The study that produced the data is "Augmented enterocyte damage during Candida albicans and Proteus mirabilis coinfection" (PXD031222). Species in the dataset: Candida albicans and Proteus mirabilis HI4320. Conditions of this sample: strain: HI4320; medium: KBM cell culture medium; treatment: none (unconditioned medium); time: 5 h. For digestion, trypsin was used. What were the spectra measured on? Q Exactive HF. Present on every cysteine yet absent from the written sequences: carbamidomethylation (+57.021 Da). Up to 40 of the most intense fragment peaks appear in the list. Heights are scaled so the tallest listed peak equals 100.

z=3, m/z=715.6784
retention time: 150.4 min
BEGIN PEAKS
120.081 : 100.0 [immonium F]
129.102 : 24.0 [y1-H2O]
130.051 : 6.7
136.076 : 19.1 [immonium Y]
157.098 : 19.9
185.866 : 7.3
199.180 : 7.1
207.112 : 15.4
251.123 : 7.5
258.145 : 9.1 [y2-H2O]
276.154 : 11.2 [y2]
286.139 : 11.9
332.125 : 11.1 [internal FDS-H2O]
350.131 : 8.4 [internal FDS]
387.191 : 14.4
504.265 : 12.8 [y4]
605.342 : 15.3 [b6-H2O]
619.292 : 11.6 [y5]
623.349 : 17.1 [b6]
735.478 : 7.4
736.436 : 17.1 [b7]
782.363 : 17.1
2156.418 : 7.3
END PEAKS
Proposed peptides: {"ALSHTLLMFDSFYDVEEK": "90%"}
Calculated monoisotopic mass: 2144.0136 Da; Mass error: -0.1 ppm; Backbone bonds with an ion: 5 of 17; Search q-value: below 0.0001; Protein: Aconitate hydratase B (acnB, B4F0Y3); Protein's organism: Proteus mirabilis; Residues whose order the peaks leave open: A1-L6, M8-Y13, V15-E16, E17-K18